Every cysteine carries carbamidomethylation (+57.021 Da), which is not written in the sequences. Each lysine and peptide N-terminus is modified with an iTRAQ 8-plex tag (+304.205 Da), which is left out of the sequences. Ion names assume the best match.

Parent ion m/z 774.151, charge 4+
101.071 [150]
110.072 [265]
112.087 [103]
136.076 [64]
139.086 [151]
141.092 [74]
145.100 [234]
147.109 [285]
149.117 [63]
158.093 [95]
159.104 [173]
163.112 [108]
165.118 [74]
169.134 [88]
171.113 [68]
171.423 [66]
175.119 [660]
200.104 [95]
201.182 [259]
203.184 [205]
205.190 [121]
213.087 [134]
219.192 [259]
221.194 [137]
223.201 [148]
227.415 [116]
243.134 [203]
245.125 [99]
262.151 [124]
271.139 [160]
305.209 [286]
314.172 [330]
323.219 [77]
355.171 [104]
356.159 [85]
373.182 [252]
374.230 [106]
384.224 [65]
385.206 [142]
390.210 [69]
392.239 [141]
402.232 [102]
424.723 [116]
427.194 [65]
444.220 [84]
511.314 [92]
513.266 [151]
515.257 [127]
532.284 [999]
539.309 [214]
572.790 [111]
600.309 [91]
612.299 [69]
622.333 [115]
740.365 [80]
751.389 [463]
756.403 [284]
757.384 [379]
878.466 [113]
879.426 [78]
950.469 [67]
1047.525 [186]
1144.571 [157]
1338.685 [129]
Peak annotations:
175.119  y1
622.333  y5
879.426  y7
950.469  y8
1047.525  y9
1144.571  y10
572.790  y10 2+
1338.685  y12
392.239  b1
539.309  b2
751.389  b4
878.466  b10 2+
158.093  y1-NH3
515.257  y9-H2O 2+
511.314  a2
101.071  immonium Q
112.087  immonium R-NH3
Candidate peptides:
- SFPDPVTDCKPPPPAQEFQTAR (fairly confident)
Monoisotopic mass: 3092.5851 Da
Bond coverage: 10 of 21
Neutral mass: 3092.575 Da
Order not shown by the fragments: P3-D4, P5-K10, Q16-E17, F18-A21

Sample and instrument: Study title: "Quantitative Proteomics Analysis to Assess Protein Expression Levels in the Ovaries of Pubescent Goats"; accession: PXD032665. The sample under study is from Capra hircus. Sample details: strain: Anhui white goat; material: ovary; itraq mix: prepubertal and pubertal ovaries. The sample was digested using trypsin. Recorded on Q Exactive HF.